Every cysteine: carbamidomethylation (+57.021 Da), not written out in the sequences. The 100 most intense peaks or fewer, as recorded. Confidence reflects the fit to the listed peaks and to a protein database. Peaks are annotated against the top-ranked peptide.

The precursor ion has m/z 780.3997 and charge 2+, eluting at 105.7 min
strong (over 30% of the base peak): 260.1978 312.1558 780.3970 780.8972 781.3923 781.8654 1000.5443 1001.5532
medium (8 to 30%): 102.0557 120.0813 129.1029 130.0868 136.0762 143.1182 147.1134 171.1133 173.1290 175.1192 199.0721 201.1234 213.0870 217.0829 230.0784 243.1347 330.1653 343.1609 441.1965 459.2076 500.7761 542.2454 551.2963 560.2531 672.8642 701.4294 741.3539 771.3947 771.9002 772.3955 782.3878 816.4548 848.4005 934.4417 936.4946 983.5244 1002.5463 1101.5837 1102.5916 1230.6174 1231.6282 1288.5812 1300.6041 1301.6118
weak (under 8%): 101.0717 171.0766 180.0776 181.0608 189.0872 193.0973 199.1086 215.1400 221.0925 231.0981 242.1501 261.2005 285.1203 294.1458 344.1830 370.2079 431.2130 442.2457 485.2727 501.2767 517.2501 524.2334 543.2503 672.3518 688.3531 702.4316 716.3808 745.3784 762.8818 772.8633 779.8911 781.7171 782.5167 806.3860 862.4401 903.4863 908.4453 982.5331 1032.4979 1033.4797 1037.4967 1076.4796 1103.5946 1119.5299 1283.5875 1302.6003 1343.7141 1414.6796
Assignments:
147.1134 y1 +K
260.1978 y2 +I
701.4294 y6
816.4548 y7 +N[Deamidated]
903.4863 y8 +S
1000.5443 y9 +P
500.7761 y9^2
1101.5837 y10 +T
551.2963 y10^2
1230.6174 y11 +E
1343.7141 y12 +L
672.3518 y12^2
217.0829 b2 +ES
330.1653 b3 +L
459.2076 b4 +E
560.2531 b5 +T
1300.6041 b12
129.1029 y1-H2O
130.0868 y1-NH3
982.5331 y9-H2O
983.5244 y9-NH3
199.0721 b2-H2O
312.1558 b3-H2O
441.1965 b4-H2O
542.2454 b5-H2O
1283.5875 b12-NH3
102.0557 a1
189.0872 a2
431.2130 a4
771.3947 precursor-H2O^2
771.9002 precursor-NH3^2
780.3970 precursor^2
171.1133 int(TP-CO)
173.1290 int(SL-CO)
199.1086 int(TP)
201.1234 int(SL)
213.0870 int(ET-H2O)
215.1400 int(LE-CO)
231.0981 int(ET)
243.1347 int(LE)
344.1830 int(LET)
261.2005 y2 13C
501.2767 y9^2 13C
543.2503 b5-H2O 13C
702.4316 y6 13C
772.3955 precursor-NH3^2 13C
780.8972 precursor^2 13C
781.3923 precursor^2 13C2
1001.5532 y9 13C
1102.5916 y10 13C
1103.5946 y10 13C2
1231.6282 y11 13C
1301.6118 b12 13C
Candidates, best first: {"ESLETPSN[Deamidated]GRIDIK": "99%"}
Mods: deamidation on N8; Backbone bonds with an ion: 9 of 13; Residues the ladder does not order: E1-S2, G9-D12

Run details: This sample is of Homo sapiens origin. Sample details: material: cells; extract: HLA class I bound peptides (immunoprecipitation); fraction: SCX fraction 1. Precursor fragmentation: HCD.